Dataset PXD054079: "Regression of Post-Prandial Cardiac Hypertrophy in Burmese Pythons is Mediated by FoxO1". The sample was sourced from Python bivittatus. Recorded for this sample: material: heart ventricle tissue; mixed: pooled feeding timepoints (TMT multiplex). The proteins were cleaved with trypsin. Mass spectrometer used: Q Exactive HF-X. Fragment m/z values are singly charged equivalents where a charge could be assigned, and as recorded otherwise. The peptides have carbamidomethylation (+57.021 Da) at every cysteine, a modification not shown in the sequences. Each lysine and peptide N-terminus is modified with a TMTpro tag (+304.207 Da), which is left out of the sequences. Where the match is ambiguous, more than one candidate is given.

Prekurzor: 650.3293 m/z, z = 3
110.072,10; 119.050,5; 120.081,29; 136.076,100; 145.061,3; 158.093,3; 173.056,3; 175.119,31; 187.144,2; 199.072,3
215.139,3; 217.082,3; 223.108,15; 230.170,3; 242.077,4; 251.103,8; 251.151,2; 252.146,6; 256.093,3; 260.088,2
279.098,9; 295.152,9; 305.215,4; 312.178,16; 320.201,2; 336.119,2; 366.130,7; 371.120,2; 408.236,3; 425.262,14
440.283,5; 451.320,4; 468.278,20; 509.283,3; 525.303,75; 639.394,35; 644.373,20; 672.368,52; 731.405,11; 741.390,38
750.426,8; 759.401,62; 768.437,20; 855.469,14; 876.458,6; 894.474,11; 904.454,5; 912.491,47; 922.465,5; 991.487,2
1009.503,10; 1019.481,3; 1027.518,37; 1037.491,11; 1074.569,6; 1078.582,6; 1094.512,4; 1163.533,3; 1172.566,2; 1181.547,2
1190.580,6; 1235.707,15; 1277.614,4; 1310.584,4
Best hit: YGFSYDGSELTIHR
Est. probability: 0.99
Modifications: only the fixed ones | Formula: C82[13C]7H130N20[15N]2O27 | Calculated monoisotopic mass: 1947.9651 Da | Error: +0.5 ppm | Intensity explained: 93% | Bond coverage: 12 of 13 | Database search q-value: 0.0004 | Protein: Neural cell adhesion molecule 1 (NCAM1, A0A9F5MQT0) | Measured neutral mass: 1947.966 Da | Residues the ladder does not order: L10-T11
Peak identities: 136.076: immonium Y; 525.303: b2; 759.401: b4; 672.368: b3; 912.491: y8; 741.390: b4-H2O; 1027.518: y9; 639.394: y5; 175.119: y1; 120.081: immonium F; 468.278: b1; 768.437: y6; 644.373: a3; 312.178: y2; 223.108: int. SY-CO; 855.469: y7; 425.262: y3; 894.474: y8-H2O; 1037.491: b6; 731.405: a4; 1009.503: y9-H2O; 110.072: immonium H; 279.098: int. YD; 295.152: y2-NH3; 251.103: int. SY; 750.426: y6-H2O; 366.130: int. SYD; 1190.580: y10; 922.465: b5; 440.283: a1; 904.454: b5-H2O; 1094.512: b7; 305.215: whole tag; 242.077: int. DGS-H2O; 1277.614: y11; 1310.584: b9; 217.082: int. SE; 145.061: int. GS; 1019.481: b6-H2O; 1163.533: b8-H2O; 215.139: int. LT; 199.072: int. SE-H2O; 509.283: y4-NH3; 408.236: y3-NH3; 158.093: y1-NH3; 173.056: int. DG; 187.144: int. LT-CO; 1181.547: b8; 336.119: int. YDG; 320.201: y5 2+; 260.088: int. DGS; 1172.566: y10-H2O; 251.151: int. IH